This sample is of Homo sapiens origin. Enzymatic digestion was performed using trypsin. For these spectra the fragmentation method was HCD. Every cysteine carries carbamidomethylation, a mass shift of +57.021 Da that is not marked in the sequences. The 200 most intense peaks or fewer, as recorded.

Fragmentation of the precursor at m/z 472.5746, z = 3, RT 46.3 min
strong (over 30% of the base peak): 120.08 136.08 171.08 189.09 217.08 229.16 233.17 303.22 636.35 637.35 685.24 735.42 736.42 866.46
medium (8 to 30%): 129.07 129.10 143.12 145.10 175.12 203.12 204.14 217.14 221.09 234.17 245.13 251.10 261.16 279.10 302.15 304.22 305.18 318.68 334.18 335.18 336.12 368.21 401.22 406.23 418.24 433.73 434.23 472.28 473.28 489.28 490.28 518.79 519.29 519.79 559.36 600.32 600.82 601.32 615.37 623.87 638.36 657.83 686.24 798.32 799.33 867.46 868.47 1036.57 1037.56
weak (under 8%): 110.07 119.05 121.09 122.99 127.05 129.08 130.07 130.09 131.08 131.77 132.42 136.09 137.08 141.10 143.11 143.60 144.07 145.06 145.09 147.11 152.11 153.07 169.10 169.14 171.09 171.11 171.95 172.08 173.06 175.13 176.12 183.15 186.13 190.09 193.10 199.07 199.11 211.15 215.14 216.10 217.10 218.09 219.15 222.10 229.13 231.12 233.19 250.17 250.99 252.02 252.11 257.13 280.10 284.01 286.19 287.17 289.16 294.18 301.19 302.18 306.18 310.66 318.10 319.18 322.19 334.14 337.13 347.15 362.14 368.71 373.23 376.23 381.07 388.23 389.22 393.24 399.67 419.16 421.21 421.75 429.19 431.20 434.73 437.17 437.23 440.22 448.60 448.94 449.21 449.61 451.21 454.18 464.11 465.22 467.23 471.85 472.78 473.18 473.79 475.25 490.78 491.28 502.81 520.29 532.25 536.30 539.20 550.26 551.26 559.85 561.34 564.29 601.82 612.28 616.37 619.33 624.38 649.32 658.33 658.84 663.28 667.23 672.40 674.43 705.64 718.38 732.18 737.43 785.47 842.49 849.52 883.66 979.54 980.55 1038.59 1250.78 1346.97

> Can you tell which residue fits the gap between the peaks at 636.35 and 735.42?
With a residue mass of 99.07, valine (V) matches the gap of 99.07.

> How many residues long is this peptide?
12 residues long.

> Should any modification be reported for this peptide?
No.

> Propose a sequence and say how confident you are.
TDYGLMVFADKR (99%)

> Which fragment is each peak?
m/z 175.12: y1
m/z 303.22: y2
m/z 152.11: y2^2
m/z 418.24: y3
m/z 489.28: y4
m/z 636.35: y5
m/z 318.68: y5^2
m/z 735.42: y6
m/z 368.21: y6^2
m/z 866.46: y7
m/z 433.73: y7^2
m/z 979.54: y8
m/z 1036.57: y9
m/z 518.79: y9^2
m/z 600.32: y10^2
m/z 657.83: y11^2
m/z 217.08: b2
m/z 437.17: b4
m/z 550.26: b5
m/z 286.19: y2-NH3
m/z 143.60: y2-NH3^2
m/z 619.33: y5-NH3
m/z 649.32: y11-NH3^2
m/z 199.07: b2-H2O
m/z 362.14: b3-H2O
m/z 419.16: b4-H2O
m/z 532.25: b5-H2O
m/z 663.28: b6-H2O
m/z 189.09: a2
m/z 143.12: GL-CO internal
m/z 171.11: GL internal
m/z 193.10: YG-CO internal
m/z 203.12: MV-CO internal
m/z 221.09: YG internal
m/z 231.12: MV internal
m/z 245.13: LM internal
m/z 251.10: DY-CO internal
m/z 279.10: DY internal
m/z 302.15: GLM internal
m/z 334.14: FAD internal
m/z 334.18: YGL internal
m/z 336.12: DYG internal
m/z 401.22: GLMV internal
m/z 449.21: DYGL internal
m/z 465.22: YGLM internal
m/z 120.08: imm. F
m/z 136.08: imm. Y
m/z 121.09: imm. F isotope
m/z 137.08: imm. Y isotope
m/z 176.12: y1 isotope
m/z 190.09: a2 isotope
m/z 218.09: b2 isotope
m/z 222.10: YG internal isotope
m/z 252.11: DY-CO internal isotope
m/z 280.10: DY internal isotope
m/z 304.22: y2 isotope
m/z 319.18: y5^2 isotope
m/z 335.18: YGL internal isotope
m/z 337.13: DYG internal isotope
m/z 368.71: y6^2 isotope
m/z 434.23: y7^2 isotope
m/z 434.73: y7^2 2nd isotope
m/z 519.29: y9^2 isotope
m/z 519.79: y9^2 2nd isotope
m/z 520.29: y9^2 3rd isotope
m/z 551.26: b5 isotope
m/z 600.82: y10^2 isotope
m/z 601.32: y10^2 2nd isotope
m/z 601.82: y10^2 3rd isotope
m/z 637.35: y5 isotope
m/z 638.36: y5 2nd isotope
m/z 658.33: y11^2 isotope
m/z 658.84: y11^2 2nd isotope
m/z 736.42: y6 isotope
m/z 737.43: y6 2nd isotope
m/z 867.46: y7 isotope
m/z 868.47: y7 2nd isotope
m/z 980.55: y8 isotope